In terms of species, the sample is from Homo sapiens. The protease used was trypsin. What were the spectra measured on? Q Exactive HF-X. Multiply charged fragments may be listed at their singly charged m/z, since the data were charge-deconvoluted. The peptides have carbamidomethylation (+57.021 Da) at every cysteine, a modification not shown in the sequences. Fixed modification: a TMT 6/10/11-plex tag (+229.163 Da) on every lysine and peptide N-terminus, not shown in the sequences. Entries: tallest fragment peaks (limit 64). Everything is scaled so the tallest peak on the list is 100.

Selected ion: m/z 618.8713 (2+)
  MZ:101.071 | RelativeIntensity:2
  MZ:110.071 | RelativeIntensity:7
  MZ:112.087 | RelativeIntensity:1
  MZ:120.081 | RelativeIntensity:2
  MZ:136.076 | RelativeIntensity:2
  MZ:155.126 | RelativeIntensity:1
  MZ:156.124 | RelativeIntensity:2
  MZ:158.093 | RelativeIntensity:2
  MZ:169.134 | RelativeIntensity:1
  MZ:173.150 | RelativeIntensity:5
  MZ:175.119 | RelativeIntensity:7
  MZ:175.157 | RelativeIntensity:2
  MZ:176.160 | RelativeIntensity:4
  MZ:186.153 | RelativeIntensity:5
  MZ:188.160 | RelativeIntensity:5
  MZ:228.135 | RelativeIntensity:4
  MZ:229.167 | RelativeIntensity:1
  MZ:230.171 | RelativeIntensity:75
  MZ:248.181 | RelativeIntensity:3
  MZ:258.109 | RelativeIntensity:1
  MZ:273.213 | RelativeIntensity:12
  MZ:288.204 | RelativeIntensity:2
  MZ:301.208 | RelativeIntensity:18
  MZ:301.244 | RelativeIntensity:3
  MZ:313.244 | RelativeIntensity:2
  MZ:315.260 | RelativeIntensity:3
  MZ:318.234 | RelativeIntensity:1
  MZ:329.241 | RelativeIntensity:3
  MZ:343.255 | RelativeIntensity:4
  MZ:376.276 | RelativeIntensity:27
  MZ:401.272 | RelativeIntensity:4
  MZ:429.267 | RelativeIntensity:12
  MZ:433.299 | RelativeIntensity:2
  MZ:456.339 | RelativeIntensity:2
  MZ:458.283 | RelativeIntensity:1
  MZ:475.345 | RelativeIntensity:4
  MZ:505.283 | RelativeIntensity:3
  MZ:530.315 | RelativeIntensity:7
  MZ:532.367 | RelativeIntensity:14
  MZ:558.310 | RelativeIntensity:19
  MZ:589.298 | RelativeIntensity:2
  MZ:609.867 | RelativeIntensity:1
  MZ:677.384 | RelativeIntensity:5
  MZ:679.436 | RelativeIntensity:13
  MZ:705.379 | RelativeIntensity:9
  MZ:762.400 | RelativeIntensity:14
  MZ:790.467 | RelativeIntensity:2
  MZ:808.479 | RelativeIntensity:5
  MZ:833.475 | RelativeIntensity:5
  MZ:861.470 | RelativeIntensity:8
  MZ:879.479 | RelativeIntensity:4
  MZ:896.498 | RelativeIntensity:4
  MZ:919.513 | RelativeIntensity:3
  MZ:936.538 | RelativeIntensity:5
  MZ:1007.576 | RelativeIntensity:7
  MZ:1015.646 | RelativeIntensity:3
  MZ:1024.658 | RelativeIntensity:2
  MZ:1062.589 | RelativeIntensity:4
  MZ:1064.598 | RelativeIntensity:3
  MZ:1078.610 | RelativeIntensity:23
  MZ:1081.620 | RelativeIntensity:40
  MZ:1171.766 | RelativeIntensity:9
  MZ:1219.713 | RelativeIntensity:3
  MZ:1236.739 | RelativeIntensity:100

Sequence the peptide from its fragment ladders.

Precursor (2+) at m/z 618.8713: neutral mass 1235.728 Da.

Start at 19.018 (water plus a proton) and follow the y series from the C-terminus:
y1 376.276: +357.258 = K(+229.16)
y2 475.345: +99.069 = V
y3 532.367: +57.022 = G
y4 679.436: +147.069 = F
y5 808.479: +129.043 = E
y6 936.538: +128.059 = Q
Taking the last y ion from MH+ leaves 300.20 = A with the terminal +229.16

b series, read from the N-terminus, starting from a proton (1.007):
b1 301.208: +300.201 = A with the terminal +229.16
b2 429.267: +128.059 = Q
b3 558.310: +129.043 = E
b4 705.379: +147.069 = F
b5 762.400: +57.021 = G
b6 861.470: +99.070 = V
Last b -> MH+ - H2O (whole peptide): 357.25 = K(+229.16)

The matched sequence, AQEFGVK, has a theoretical mass of 1235.728 Da.

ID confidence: almost certain, 99%
What each peak is: imm. Q = 101.071, imm. F = 120.081, tag ion = 230.171, a1 = 273.213, b1 = 301.208, y1 = 376.276, a2 = 401.272, b2 = 429.267, y2 = 475.345, a3 = 530.315, y3 = 532.367, b3 = 558.310, precursor-H2O^2+ = 609.867, a4 = 677.384, y4 = 679.436, b4 = 705.379, b5 = 762.400, y5-H2O = 790.467, y5 = 808.479, a6 = 833.475, b6 = 861.470, y6-NH3 = 919.513, y6 = 936.538, precursor = 1236.739